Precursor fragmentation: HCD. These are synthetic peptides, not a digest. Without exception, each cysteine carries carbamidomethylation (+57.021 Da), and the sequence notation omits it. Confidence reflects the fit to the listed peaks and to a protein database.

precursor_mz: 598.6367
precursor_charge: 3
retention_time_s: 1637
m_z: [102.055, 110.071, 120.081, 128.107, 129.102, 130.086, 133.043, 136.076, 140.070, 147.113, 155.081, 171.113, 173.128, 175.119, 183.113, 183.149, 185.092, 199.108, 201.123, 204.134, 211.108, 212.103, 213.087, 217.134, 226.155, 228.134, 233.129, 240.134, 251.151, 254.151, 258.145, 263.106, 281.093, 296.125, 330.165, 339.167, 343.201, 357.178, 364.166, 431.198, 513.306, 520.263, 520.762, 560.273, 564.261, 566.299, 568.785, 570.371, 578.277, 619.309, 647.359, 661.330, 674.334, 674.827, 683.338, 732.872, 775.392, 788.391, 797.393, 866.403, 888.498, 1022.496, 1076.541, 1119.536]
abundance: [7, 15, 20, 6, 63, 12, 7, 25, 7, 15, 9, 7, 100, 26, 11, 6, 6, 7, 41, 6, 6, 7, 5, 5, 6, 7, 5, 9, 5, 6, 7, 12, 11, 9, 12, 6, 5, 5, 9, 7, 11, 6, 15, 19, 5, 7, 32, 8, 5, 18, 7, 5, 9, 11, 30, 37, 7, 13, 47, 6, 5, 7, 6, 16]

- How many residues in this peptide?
  Number of residues: 15.

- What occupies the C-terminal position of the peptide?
  It is arginine (R).

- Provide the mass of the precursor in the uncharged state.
  Computed: 1792.888 Da. Method: (m/z − 1.00728) × 3.

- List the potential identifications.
  SIEVQTPGVYRCQTR
Assignment confidence: near certain

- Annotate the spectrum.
    102.055 immonium E
  133.043 immonium C(cam)
  136.076 immonium Y
  155.081 internal PG
  171.113 internal TP-CO
  173.128 a2
  175.119 y1
  183.113 b2-H2O
  199.108 internal TP
  201.123 b2
  228.134 internal VQ
  254.151 internal PGV
  330.165 b3
  339.167 internal EVQ-H2O
  357.178 internal EVQ
  520.263 y8 2+
  560.273 y9-NH3 2+
  564.261 y4
  568.785 y9 2+
  619.309 y10 2+
  674.334 y11-H2O 2+
  674.827 y11-NH3 2+
  683.338 y11 2+
  732.872 y12 2+
  788.391 y13-H2O 2+
  797.393 y13 2+
  1119.536 y9-NH3